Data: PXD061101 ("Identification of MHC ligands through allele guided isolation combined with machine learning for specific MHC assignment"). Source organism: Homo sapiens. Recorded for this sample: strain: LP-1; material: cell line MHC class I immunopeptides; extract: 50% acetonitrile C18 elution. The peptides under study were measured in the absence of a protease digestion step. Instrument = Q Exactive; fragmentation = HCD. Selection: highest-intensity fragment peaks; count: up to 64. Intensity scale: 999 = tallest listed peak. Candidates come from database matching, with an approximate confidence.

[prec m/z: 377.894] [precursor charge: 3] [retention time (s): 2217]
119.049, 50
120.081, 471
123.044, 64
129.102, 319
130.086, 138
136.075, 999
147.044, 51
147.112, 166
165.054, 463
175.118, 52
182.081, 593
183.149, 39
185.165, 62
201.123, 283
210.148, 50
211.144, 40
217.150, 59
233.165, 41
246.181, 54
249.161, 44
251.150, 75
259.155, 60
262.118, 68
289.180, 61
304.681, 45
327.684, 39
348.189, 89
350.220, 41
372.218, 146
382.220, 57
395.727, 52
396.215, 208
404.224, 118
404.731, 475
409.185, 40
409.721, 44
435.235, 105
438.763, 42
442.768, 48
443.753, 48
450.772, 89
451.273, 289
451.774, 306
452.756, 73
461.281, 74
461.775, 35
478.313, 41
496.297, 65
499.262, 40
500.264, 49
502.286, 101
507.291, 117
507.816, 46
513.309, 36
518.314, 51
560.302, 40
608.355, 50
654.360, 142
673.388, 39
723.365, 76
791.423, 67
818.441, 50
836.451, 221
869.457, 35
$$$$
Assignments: y(1) = 147.112 | y(2) = 246.181 | y(4) = 507.291 | y(5) = 654.360 | y(5)^2 = 327.684 | y(6) = 791.423 | y(6)^2 = 396.215 | y(7)^2 = 452.756 | y(8)^2 = 502.286 | b(4) = 478.313 | b(7)^2 = 443.753 | y(1)-H2O = 129.102 | y(1)-NH3 = 130.086 | b(2)-NH3 = 211.144 | b(4)-NH3 = 461.281 | b(5)-NH3 = 608.355 | b(5)-NH3^2 = 304.681 | b(7)-NH3 = 869.457 | b(7)-NH3^2 = 435.235 | prec-NH3^3 = 372.218 | internal VLH = 350.220 | internal FFN = 409.185 | imm F = 120.081
Possible sequences:
- KVLHFFNVK [confident]
Calculated mass: 1130.6600 Da; Intensity explained: 32%; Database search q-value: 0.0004; Taxon: Homo sapiens; Neutral mass: 1130.660 Da; Residues the ladder does not order: F6-N7